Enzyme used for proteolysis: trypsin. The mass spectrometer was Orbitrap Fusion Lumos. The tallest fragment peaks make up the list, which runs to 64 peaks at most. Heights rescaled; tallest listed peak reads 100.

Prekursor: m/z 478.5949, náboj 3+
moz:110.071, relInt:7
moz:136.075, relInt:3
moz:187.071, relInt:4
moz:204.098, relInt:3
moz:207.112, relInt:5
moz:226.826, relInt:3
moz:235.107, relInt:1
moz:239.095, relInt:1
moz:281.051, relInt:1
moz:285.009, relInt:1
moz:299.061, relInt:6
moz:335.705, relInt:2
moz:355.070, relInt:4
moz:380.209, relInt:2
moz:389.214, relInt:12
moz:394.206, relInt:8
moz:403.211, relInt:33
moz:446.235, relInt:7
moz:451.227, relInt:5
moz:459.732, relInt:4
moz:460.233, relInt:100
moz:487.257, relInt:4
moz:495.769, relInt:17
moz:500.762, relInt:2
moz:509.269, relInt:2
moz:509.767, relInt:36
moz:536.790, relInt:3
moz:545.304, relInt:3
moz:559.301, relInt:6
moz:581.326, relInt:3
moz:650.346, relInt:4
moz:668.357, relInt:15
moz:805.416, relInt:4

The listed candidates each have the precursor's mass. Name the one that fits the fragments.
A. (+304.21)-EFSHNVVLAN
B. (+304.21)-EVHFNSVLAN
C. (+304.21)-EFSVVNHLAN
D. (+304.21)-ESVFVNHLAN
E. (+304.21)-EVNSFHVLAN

(+304.21)-EFSHNVVLAN, listed as A.

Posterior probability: 99%
Marked peaks:
110.071 H immonium
187.071 y2-NH3
204.098 y2
207.112 internal-FS-CO
235.107 internal-FS
394.206 b4-H2O^2
403.211 b4^2
451.227 b5-H2O^2
460.233 b5^2
500.762 y9^2
509.767 b6^2
559.301 b7^2
581.326 b2
650.346 b3-H2O
668.357 b3
805.416 b4